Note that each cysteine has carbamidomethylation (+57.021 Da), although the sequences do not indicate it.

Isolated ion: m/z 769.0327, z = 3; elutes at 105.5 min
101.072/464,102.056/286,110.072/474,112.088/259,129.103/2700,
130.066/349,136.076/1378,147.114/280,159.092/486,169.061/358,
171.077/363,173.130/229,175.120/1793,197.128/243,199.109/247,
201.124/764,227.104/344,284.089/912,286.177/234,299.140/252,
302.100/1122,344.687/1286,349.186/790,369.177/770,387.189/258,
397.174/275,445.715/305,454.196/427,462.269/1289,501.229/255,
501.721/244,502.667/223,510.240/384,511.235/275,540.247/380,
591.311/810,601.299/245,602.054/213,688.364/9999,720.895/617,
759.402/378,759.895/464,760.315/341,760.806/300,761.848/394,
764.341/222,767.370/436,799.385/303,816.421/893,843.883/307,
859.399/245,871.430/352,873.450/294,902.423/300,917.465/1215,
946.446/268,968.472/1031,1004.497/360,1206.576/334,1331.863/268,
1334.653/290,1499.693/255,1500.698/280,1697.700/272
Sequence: EGDLGGKQWQDSSTQPELSSR (near certain, 99%)
PTMs: none
Molecular formula: C95H149N29O38
Monoisotopic mass: 2304.0618 Da
Mass error: +6.3 ppm
Backbone bonds with an ion: 10 of 20
From protein: A disintegrin and metalloproteinase with thrombospondin motifs 12 (ADAMTS12, P58397)
Position in protein: 1059-1079
Species: Homo sapiens
Identified fragments: [(688.364, "y6"), (175.120, "y1"), (462.269, "y4"), (344.687, "y6++"), (917.465, "y8"), (302.100, "b3"), (284.089, "b3-H2O"), (816.421, "y7"), (591.311, "y5"), (349.186, "y3"), (201.124, "LS internal"), (159.092, "imm(W)"), (101.072, "imm(Q)"), (767.370, "b8-H2O"), (454.196, "b5-H2O"), (1004.497, "y9"), (169.061, "b2-H2O"), (227.104, "PE internal"), (1206.576, "y11"), (799.385, "y7-NH3"), (102.056, "a1"), (397.174, "b4-H2O"), (112.088, "imm(R-NH3)"), (199.109, "PE-CO internal"), (173.130, "LS-CO internal")]

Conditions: The sample comes from Homo sapiens. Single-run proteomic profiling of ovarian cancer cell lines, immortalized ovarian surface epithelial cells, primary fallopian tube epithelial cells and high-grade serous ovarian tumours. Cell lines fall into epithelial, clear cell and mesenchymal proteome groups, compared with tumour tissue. Recorded for this sample: material: cell line; strain: OVCA433. Proteins were proteolysed with trypsin. Tandem mass spectra were obtained by HCD.